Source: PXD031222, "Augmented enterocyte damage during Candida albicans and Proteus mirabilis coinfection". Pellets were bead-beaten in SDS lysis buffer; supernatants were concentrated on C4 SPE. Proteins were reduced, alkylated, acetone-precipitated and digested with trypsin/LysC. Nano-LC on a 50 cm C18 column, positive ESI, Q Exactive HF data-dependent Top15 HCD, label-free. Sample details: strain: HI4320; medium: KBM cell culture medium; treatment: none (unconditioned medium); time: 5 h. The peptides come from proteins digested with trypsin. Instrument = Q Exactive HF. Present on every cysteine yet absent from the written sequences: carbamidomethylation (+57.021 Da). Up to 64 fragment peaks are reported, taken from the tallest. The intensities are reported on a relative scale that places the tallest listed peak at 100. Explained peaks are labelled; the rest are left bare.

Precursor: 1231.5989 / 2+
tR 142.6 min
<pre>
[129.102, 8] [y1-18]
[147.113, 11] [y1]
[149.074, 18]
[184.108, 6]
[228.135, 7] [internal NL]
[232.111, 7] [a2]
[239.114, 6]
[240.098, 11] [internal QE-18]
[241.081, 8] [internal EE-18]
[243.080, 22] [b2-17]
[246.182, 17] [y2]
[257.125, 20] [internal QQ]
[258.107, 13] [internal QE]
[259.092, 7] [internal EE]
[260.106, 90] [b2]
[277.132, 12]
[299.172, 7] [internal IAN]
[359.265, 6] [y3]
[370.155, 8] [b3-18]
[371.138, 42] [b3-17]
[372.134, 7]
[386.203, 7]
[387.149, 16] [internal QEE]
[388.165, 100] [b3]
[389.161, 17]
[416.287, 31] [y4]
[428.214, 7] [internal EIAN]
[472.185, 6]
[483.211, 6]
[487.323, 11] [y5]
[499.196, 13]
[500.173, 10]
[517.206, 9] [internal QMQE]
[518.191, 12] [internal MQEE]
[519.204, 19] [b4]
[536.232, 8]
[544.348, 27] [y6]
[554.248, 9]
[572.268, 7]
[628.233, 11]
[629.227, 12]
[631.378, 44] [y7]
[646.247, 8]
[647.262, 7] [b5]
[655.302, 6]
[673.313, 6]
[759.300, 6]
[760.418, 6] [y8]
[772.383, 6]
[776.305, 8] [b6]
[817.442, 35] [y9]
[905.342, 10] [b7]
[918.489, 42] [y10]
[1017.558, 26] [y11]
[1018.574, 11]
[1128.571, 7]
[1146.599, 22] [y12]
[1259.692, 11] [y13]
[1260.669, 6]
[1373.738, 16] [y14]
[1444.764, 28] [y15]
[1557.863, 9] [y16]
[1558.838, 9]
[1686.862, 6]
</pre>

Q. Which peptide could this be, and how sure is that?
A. MQQMQEEIANLEVTGESGAGLVK (99%)

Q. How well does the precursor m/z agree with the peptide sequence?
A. Theoretical m/z 1231.5987; mass error +0.2 ppm.

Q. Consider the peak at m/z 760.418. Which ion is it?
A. The ion y8 gives the peak at m/z 760.418; it corresponds to the last 8 residues (ESGAGLVK), charge 1+.

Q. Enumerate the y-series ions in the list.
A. y1, y2, y3, y4, y5, y6, y7, y8, y9, y10, y11, y12, y13, y14, y15 and y16.

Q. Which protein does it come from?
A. Nucleoid-associated protein PMI0140 (PMI0140, B4EU78, Proteus mirabilis), residues 21 to 43.